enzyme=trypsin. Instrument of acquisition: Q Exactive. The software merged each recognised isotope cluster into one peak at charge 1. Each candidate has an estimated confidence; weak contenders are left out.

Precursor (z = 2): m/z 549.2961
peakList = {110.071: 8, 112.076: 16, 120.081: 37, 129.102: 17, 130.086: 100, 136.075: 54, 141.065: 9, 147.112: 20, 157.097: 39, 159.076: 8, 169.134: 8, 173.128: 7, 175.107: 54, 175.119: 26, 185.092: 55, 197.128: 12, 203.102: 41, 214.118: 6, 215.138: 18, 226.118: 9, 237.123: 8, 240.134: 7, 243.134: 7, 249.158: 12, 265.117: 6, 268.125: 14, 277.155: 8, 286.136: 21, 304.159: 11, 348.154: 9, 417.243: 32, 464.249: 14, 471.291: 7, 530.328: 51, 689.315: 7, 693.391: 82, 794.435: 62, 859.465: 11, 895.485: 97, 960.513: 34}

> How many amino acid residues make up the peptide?
9 residues in total.

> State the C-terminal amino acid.
R, arginine.

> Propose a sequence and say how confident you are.
* TTTTYLIER (prob. 99%)

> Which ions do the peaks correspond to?
m/z 136.075: imm(Y)
m/z 175.107: a2
m/z 175.119: y1
m/z 185.092: b2-H2O
m/z 203.102: b2
m/z 215.138: int. IE-CO
m/z 237.123: int. TY-CO
m/z 243.134: int. IE
m/z 249.158: int. YL-CO
m/z 265.117: int. TY
m/z 277.155: int. YL
m/z 286.136: b3-H2O
m/z 304.159: y2
m/z 417.243: y3
m/z 530.328: y4
m/z 693.391: y5
m/z 895.485: y7